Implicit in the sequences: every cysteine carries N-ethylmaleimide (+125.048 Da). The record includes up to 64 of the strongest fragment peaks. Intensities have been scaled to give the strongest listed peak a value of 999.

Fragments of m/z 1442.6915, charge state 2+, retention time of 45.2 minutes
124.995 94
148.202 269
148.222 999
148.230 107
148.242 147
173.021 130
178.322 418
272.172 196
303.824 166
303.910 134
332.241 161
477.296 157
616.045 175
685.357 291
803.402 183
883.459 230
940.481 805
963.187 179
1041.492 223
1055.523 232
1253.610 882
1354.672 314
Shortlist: {"ATVTTLDTPNSTEQATPTN(+0.98)GPTPSQTPR": "high"}
Modified residues: deamidation on N19
Calculated monoisotopic mass: 2883.3734 Da
Precursor neutral mass: 2883.368 Da
Order not fixed by the main ion series: A1-T8, P9-A15, P17-T18, P21-T22, P23-T26, P27-R28
Annotated peaks:
| m/z | ion |
|---|---|
| 1253.610 | y12 |
| 940.481 | y9 |
| 1354.672 | y13 |
| 685.357 | y6 |
| 1055.523 | y10 |
| 883.459 | y8 |
| 1041.492 | y20 2+ |
| 272.172 | y2 |
| 803.402 | b8 |

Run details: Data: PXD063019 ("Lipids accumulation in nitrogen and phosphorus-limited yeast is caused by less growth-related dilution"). Organisms in this study: Yarrowia lipolytica and Rhodotorula toruloides. Conditions of this sample: strain: IFO0880; material: cells; method: label-free data-dependent acquisition, Orbitrap Fusion Lumos. Proteins were cut into peptides with trypsin. Fragmentation used: HCD.